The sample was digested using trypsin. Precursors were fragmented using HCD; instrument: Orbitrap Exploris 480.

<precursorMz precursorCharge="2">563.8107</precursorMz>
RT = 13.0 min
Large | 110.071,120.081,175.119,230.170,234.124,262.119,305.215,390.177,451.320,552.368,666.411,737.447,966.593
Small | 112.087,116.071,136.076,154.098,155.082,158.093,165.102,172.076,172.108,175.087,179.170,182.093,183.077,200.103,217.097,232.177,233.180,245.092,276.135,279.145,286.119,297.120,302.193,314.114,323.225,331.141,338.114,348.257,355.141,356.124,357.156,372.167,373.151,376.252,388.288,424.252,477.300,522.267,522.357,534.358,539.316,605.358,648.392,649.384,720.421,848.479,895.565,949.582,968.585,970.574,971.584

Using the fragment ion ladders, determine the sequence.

The precursor's neutral mass is 1125.607 Da, given m/z 563.8107 and charge 2+.

The y ladder begins at 19.018 (water plus a proton) and is read from the C-terminus:
y1 451.320: +432.302 = K(+304.21)
y2 552.368: +101.048 = T
y3 666.411: +114.043 = N
y4 737.447: +71.036 = A
Gap between the last y ion and the whole peptide (MH+): 389.17 = an unassigned stretch

b fragments, read from the N-terminus, starting with one proton (1.007):
b2 262.119: +261.112 = tentatively F + N, order unknown
b3 390.177: +128.058 = Q

From these steps alone: {261.112}QANTK[TMTpro].

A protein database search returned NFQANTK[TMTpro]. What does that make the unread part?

261.112: NF, 261.111 by calculation
The whole peptide comes to 1125.610 Da, against 1125.607 measured.

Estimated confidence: 98%
Peaks accounted for:
120.08	immonium F
172.11	QA-CO internal
200.10	QA internal
234.12	a2
245.09	b2-NH3
262.12	b2
276.14	FQ internal
305.22	whole tag
372.17	b3-H2O
373.15	b3-NH3
390.18	b3
424.25	y5-H2O^2+
451.32	y1
534.36	y2-H2O
552.37	y2
649.38	y3-NH3
666.41	y3
720.42	y4-NH3
737.45	y4
848.48	y5-NH3